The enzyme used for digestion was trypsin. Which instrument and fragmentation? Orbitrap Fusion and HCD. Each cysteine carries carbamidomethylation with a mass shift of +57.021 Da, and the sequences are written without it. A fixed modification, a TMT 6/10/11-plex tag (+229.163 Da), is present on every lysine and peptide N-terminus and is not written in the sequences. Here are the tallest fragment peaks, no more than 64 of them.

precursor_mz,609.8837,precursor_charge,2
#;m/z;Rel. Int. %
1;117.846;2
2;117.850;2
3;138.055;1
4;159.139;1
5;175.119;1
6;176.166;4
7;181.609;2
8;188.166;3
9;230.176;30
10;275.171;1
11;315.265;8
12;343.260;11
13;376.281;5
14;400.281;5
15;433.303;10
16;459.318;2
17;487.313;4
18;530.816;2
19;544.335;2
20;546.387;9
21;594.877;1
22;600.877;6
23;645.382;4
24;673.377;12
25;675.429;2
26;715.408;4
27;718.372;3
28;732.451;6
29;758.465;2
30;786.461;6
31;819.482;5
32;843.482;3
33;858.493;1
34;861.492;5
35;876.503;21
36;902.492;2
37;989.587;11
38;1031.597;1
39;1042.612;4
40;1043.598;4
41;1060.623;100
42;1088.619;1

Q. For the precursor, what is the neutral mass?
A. Take the m/z, subtract 1.00728, multiply what remains by 2, and you get 1217.753 Da.

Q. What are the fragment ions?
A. y1+ at 376.281 | y2+ at 433.303 | y3+ at 546.387 | y4+ at 675.429 | y5+ at 732.451 | y6+ at 819.482 | y7+ at 876.503 | b1+ at 343.260 | b2+ at 400.281 | b3+ at 487.313 | b4+ at 544.335 | b5+ at 673.377 | b6+ at 786.461 | b7+ at 843.482 | y7-H2O+ at 858.493 | a1+ at 315.265 | a3+ at 459.318 | a5+ at 645.382 | a6+ at 758.465 | prec-H2O++ at 600.877

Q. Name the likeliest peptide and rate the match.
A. LGSGELGK
Est. probability: 0.99

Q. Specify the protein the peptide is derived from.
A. Formate-dependent phosphoribosylglycinamide formyltransferase (purT, Q8XCJ9), residues 18 to 25.

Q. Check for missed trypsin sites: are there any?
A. None present.

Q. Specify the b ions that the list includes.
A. b1, b2, b3, b4, b5, b6 and b7.

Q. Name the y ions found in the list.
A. y1, y2, y3, y4, y5, y6 and y7.